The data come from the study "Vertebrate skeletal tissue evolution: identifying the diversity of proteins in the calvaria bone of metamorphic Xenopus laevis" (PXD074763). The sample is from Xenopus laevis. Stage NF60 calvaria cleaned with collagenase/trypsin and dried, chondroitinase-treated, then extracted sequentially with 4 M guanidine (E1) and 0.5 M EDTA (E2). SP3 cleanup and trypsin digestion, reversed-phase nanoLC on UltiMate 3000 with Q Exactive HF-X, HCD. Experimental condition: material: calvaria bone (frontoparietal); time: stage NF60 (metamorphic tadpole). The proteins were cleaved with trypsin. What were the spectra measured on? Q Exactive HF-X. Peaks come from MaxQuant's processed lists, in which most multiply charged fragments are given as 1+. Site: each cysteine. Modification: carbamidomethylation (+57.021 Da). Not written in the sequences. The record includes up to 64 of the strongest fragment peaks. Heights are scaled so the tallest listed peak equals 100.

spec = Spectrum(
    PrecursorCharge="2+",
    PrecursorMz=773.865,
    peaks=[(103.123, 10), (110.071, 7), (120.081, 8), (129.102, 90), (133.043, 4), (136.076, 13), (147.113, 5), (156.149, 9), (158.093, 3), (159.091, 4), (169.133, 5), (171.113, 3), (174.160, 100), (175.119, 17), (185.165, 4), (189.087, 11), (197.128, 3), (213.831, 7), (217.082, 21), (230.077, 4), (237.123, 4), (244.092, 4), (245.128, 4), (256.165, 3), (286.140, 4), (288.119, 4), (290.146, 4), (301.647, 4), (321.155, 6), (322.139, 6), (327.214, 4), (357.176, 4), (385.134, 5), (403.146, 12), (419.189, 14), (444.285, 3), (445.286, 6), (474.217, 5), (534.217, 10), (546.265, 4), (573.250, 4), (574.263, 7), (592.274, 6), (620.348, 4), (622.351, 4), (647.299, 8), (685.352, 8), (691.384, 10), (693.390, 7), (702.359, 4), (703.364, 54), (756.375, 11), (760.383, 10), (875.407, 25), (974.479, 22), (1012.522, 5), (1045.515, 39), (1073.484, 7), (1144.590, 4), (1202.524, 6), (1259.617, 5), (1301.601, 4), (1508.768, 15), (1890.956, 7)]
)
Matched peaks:
* 158.093 = y1-NH3
* 175.119 = y1
* 189.087 = a2
* 217.082 = b2
* 286.140 = internal-ADV
* 288.119 = b3
* 290.146 = y2
* 357.176 = internal-ADVA
* 385.134 = b4-H2O
* 403.146 = b4
* 419.189 = y3
* 534.217 = y4
* 573.250 = b6
* 647.299 = y5
* 760.383 = y6
* 875.407 = y7
* 974.479 = y8
* 1045.515 = y9
* 1144.590 = y10
* 1259.617 = y11
Interpretation: SEADVAVDLIN[+0.9840]EDR
Estimated confidence: 99%
Modifications: deamidation on N11 | Formula: C63H103N17O28 | Monoisotopic mass: 1545.7158 Da | Bond coverage: 12 of 13 | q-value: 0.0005